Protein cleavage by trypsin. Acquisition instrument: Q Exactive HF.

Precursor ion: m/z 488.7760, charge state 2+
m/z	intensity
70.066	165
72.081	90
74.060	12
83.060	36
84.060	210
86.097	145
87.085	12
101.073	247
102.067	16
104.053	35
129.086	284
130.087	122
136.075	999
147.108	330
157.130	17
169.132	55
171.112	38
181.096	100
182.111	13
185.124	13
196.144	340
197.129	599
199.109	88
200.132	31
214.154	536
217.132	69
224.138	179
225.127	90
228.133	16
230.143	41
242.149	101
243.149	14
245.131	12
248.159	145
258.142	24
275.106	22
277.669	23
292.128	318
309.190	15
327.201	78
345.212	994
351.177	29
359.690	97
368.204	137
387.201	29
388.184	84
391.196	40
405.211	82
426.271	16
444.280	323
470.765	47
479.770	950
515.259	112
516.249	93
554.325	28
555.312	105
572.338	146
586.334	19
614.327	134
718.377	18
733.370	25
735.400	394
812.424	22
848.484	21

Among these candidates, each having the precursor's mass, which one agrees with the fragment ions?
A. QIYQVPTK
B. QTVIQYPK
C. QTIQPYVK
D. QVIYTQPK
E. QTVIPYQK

Option A, QIYQVPTK. How many b and y ions match? 9 for A, 1 for B, 1 for C, 2 for D and 1 for E.

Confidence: 99%
Assigned peaks: 136.075 -> immonium Y, 345.212 -> y3, 479.770 -> precursor-H2O^2+, 197.129 -> internal VP, 214.154 -> a2, 735.400 -> y6, 444.280 -> y4, 292.128 -> internal YQ, 101.073 -> a1, 224.138 -> b2-H2O, 70.066 -> immonium P, 572.338 -> y5, 248.159 -> y2, 86.097 -> immonium L/I, 368.204 -> y6^2+, 614.327 -> b5-H2O, 130.087 -> y1-NH3, 515.259 -> b4-H2O, 555.312 -> y5-NH3, 242.149 -> b2, 181.096 -> internal PT-H2O, 359.690 -> y6-NH3^2+, 72.081 -> immonium V, 199.109 -> internal PT, 388.184 -> b3-NH3, 405.211 -> b3, 327.201 -> y3-H2O, 169.132 -> internal VP-CO, 391.196 -> internal YQV, 171.112 -> internal PT-CO, 387.201 -> b3-H2O, 554.325 -> y5-H2O, 277.669 -> y5-H2O^2+, 812.424 -> b7-H2O, 848.484 -> y7, 718.377 -> y6-NH3, 426.271 -> y4-H2O, 228.133 -> internal QV, 74.060 -> immonium T